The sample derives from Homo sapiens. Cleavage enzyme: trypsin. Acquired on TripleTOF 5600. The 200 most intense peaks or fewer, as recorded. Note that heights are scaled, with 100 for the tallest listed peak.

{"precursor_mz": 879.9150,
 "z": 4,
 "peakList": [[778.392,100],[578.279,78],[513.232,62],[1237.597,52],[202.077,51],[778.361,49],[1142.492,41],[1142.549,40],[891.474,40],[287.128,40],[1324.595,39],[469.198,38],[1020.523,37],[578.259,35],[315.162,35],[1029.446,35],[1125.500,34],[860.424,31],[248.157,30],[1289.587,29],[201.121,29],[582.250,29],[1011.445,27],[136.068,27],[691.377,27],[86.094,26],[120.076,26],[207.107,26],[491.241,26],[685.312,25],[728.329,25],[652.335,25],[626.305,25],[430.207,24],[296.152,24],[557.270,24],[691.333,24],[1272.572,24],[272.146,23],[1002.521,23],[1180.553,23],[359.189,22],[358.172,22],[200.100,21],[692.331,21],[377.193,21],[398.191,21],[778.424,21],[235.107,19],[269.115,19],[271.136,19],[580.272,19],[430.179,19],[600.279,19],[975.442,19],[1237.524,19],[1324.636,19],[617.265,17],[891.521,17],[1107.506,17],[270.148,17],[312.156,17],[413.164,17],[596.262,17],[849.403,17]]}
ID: SNLDPSNVDSLFYAAQASQALSGC(cam)EISISNETK
Estimated confidence: 0.90
Other contenders: -
Modifications: carbamidomethylation on C24 | Formula: C148H234N40O57S | Calculated monoisotopic mass: 3515.6362 Da | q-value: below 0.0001 | Source protein: Dolichyl-diphosphooligosaccharide--protein glycosyltransferase subunit 2 (RPN2, P04844) | Location: 77-109 | Organism: Homo sapiens | Neutral mass: 3515.631 Da
Labelled peaks: 86.094 immonium L/I, 201.121 int SL, 235.107 int YA, 248.157 y2, 315.162 b3, 358.172 int AQAS, 359.189 y3-H2O, 413.164 b4-NH3, 491.241 y4, 513.232 int PSNVD, 578.279 y5, 596.262 b6-H2O, 728.329 b7, 778.392 y7, 891.474 y8, 1002.521 y9-H2O, 1011.445 b10-H2O, 1020.523 y9, 1029.446 b10, 1125.500 b11-NH3, 1142.549 b11, 1180.553 y10, 1237.597 y11, 1272.572 b12-NH3, 1289.587 b12, 1324.595 y12